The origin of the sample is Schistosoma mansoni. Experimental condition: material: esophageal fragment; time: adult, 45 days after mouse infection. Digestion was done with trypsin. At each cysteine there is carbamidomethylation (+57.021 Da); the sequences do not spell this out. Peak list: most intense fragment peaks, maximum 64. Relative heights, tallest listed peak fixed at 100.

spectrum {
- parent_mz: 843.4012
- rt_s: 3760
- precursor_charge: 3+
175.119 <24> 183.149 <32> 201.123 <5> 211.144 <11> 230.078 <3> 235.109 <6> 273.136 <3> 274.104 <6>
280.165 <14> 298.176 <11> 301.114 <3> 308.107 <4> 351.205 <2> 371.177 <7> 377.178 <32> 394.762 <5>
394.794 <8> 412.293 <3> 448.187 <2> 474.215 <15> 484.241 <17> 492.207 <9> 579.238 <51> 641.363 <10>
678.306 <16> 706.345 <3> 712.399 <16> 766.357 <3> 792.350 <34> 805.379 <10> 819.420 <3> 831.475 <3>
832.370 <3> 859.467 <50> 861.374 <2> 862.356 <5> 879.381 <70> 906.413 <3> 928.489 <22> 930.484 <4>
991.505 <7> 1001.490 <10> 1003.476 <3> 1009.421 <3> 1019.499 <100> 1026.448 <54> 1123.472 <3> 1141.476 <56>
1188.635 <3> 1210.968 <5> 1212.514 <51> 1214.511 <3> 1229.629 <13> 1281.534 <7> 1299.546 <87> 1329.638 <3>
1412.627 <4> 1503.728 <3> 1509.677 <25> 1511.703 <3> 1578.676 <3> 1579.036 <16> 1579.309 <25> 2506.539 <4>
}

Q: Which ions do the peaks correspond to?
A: 175.12: y1 +R, 377.18: y3 +SD, 492.21: y4 +D, 579.24: y5 +S, 678.31: y6 +V, 792.35: y7 +N, 879.38: y8 +S, 1026.45: y9 +F, 1141.48: y10 +D, 1212.51: y11 +A, 1299.55: y12 +S, 1412.63: y13 +L, 1509.68: y14 +P, 412.29: b4, 641.36: b6 +ND, 712.40: b7 +A, 859.47: b8 +F, 1019.50: b9 +C, 1229.63: b11 +PL, 861.37: y8-H2O, 862.36: y8-NH3, 1009.42: y9-NH3, 1123.47: y10-H2O, 1281.53: y12-H2O, 1001.49: b9-H2O, 831.48: a8, 991.51: a9, 183.15: internal-PL-CO, 201.12: internal-LS, 211.14: internal-PL, 230.08: internal-ND, 235.11: internal-FS, 274.10: internal-SAD, 280.17: internal-PLS-H2O, 298.18: internal-PLS, 301.11: internal-NDA, 308.11: internal-FC, 371.18: internal-CPL, 484.24: internal-PLSAD

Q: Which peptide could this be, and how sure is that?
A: KLGINDAFCPLSADFSNVSDSDR (0.90)

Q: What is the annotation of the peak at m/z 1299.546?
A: At m/z 1299.546 the ion is y12, which denotes the last 12 residues (SADFSNVSDSDR), charge 1+.

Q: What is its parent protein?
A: Serpin, putative (A0A3Q0KQJ9), residues 292 to 314.

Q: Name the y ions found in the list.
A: y1, y3, y4, y5, y6, y7, y8, y9, y10, y11, y12, y13 and y14.

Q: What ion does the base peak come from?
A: That peak, m/z 1019.499, is b9: the first 9 residues (KLGINDAFC), charge 1+.